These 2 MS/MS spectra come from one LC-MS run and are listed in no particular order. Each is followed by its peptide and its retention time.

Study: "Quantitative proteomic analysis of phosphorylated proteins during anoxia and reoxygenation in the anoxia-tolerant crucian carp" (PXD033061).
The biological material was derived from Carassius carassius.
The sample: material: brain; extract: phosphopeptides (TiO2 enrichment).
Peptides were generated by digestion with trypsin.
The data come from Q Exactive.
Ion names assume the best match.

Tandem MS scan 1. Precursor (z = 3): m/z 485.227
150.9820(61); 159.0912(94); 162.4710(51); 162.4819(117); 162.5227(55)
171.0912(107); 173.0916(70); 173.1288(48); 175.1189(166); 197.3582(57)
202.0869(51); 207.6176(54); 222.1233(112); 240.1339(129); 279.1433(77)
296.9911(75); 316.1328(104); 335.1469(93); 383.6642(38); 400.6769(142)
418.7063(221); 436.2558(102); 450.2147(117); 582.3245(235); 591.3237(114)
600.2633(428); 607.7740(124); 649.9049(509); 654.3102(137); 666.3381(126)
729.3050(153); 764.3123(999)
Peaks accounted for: y1 at 175.1189 | y2 at 335.1469 | y4 at 600.2633 | y5 at 729.3050 | y6^2+ at 400.6769 | y7^2+ at 450.2147 | y9^2+ at 607.7740 | b2 at 240.1339 | b2-18 at 222.1233 | b7-18^2+ at 418.7063 | imm(W) at 159.0912
Likeliest peptide: (pyro)-QKWEVAEQHC(cam)R
Assignment confidence: 99%
Could also be: none in contention
RT (min): 27.1

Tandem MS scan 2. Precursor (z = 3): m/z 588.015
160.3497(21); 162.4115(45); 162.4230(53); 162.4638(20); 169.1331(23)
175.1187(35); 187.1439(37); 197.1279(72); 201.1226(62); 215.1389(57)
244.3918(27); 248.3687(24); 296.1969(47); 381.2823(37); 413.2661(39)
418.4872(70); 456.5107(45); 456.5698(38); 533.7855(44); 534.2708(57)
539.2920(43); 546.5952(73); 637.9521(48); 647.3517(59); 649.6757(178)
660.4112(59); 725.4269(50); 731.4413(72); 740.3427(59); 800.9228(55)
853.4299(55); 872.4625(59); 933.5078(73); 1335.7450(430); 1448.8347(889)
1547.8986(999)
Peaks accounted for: y1 at 175.1187 | y6 at 647.3517 | y8 at 872.4625 | y10^2+ at 533.7855 | y12 at 1335.7450 | y13 at 1448.8347 | y14 at 1547.8986 | b2 at 215.1389 | b2-18 at 197.1279 | b3-18 at 296.1969 | a2 at 187.1439 | TV internal at 201.1226
Likeliest peptide: LTVILRPPPQLSSNAR
Assignment confidence: 99%
Could also be: none in contention
RT (min): 79.3